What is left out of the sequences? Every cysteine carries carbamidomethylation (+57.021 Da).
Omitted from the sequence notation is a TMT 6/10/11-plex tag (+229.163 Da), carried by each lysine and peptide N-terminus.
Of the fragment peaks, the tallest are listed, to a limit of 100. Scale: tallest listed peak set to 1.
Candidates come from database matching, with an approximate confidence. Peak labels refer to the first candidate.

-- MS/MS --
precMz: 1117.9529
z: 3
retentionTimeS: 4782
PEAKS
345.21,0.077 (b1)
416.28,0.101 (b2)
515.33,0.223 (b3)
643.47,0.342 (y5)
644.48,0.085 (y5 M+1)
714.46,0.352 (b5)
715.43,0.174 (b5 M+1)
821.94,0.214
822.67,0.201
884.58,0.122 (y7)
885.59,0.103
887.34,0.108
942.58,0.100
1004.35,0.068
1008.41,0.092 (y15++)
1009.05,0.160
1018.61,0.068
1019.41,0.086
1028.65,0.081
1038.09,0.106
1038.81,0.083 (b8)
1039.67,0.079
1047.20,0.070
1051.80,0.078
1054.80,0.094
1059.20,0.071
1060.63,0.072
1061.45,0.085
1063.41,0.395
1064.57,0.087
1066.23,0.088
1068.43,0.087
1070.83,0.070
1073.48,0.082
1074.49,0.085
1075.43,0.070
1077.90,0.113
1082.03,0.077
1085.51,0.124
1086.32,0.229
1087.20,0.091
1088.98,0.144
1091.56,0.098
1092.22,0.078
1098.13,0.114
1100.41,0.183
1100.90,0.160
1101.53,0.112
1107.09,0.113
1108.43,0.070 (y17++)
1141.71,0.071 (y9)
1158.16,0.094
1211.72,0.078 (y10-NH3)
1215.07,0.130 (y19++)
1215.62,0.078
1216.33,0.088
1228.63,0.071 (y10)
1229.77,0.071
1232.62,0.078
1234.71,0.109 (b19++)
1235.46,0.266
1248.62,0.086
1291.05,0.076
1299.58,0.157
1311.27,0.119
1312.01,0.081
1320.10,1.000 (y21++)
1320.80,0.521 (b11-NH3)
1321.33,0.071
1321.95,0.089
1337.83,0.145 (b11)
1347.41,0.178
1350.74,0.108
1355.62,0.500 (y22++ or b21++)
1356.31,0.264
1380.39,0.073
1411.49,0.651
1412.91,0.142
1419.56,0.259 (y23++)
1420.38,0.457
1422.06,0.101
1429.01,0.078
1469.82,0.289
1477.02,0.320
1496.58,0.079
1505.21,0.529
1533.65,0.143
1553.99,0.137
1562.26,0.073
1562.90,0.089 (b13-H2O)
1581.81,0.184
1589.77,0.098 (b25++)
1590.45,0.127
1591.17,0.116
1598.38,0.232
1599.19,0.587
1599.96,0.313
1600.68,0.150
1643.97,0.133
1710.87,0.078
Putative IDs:
- DAVQAPLNVSLNEEGKSQEQILEILR - 99%
Mods: only the fixed ones | Theoretical neutral mass: 3350.8451 Da | Error: -2.5 ppm | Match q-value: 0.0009 | Source protein: Nucleoprotein TPR (Tpr, F6ZDS4) | Protein's organism: Mus musculus | Stretches of unproven order: Q4-A5, P6-L7, S10-L11, N12-K16, Q18-E19, Q20-I21, L22-L25

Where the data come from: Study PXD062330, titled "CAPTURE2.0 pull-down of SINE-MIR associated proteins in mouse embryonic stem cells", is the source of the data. Taxon: Mus musculus. Conditions of this sample: strain: embryonic stem cells; material: cells; extract: CAPTURE2.0 biotin pull-down (biotinylated dCas9 with MIR-targeting sgRNAs). Protease for the digest: trypsin. Spectra were acquired by CID fragmentation; the instrument was Orbitrap Eclipse. MS2 resolution: low (0.5 m/z tolerance).